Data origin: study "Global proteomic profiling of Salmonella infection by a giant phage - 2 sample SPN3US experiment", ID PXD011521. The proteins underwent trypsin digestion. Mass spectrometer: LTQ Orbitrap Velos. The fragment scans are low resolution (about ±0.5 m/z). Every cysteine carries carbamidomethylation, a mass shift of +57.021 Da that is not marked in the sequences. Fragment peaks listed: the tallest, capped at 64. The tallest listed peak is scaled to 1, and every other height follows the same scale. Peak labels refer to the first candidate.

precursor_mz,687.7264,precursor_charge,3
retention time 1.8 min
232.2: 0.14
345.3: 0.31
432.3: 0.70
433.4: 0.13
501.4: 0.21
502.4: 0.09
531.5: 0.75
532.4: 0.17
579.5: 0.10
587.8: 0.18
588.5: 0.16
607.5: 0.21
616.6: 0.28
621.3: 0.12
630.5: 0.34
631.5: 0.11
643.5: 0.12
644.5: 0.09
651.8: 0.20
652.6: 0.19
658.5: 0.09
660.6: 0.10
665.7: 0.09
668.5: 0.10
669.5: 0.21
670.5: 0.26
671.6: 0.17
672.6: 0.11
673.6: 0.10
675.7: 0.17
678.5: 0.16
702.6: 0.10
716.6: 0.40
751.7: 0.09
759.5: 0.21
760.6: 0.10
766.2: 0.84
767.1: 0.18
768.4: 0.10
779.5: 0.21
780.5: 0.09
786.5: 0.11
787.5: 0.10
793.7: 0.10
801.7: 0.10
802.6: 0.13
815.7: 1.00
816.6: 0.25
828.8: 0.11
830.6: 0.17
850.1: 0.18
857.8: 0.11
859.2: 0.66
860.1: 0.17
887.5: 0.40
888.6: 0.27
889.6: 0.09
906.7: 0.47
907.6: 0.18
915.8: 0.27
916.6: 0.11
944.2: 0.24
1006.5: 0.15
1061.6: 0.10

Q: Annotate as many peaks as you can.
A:
m/z 232.2: y2 +GR
m/z 345.3: y3 +L
m/z 432.3: y4 +S
m/z 630.5: y6 +VV
m/z 759.5: y7 +E
m/z 830.6: y8 +A
m/z 887.5: y9 +G
m/z 1061.6: b9
m/z 616.6: b11++ +LG
m/z 716.6: b13++ +AE
m/z 766.2: b14++ +V
m/z 815.7: b15++ +V
m/z 859.2: b16++ +S
m/z 915.8: b17++ +L
m/z 944.2: b18++ +G
m/z 607.5: b11-H2O++
m/z 850.1: b16-H2O++
m/z 906.7: b17-H2O++
m/z 531.5: y5 or b9++
m/z 433.4: y4 iso1
m/z 631.5: y6 iso1
m/z 760.6: y7 iso1
m/z 888.6: y9 iso1

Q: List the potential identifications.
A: DLYKPLFIALGAEVVSLGR (confidence 99%)